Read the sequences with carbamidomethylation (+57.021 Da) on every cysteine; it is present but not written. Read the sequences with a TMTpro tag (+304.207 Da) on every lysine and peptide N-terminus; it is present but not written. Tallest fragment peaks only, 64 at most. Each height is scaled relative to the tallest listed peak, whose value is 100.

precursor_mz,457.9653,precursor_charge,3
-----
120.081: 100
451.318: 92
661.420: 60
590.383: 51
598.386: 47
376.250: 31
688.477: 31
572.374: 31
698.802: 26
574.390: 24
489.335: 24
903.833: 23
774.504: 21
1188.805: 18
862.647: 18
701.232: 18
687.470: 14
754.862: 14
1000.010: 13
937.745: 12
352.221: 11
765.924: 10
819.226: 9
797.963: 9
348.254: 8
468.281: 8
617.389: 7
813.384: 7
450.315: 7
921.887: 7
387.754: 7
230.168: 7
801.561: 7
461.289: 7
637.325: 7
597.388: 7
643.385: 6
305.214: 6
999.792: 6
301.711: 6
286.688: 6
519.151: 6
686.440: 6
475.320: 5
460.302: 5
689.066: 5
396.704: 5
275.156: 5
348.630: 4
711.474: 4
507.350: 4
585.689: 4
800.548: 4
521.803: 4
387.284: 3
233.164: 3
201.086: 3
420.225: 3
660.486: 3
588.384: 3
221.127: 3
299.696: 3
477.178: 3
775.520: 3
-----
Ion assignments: y1 +K at 451.318, y2 +F at 598.386, y2(2+) at 299.696, y3 +L at 711.474, b1 +A at 376.250, b2 +L at 489.335, b3 +T at 590.383, b4 +A at 661.420, b5 +L at 774.504, b3-18 at 572.374, a1 at 348.254, Imm-F at 120.081, cleaved tag at 305.214
Best candidate: ALTALFK, very strong, 99%
Modified residues: only the fixed ones
Formula: C53[13C]14H112N10[15N]4O15
Calculated monoisotopic mass: 1370.8783 Da
Mass error: -3.1 ppm
Share of listed intensity explained: 52%
Bonds covered: 6 of 6
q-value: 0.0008
From protein: Ataxin-10 (ATXN10, Q9UBB4)
Residues: 28-34
Protein's organism: Homo sapiens
Precursor neutral mass: 1370.874 Da

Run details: Sample from Homo sapiens. Peptides were generated by digestion with trypsin. Acquired on Orbitrap Astral with HCD.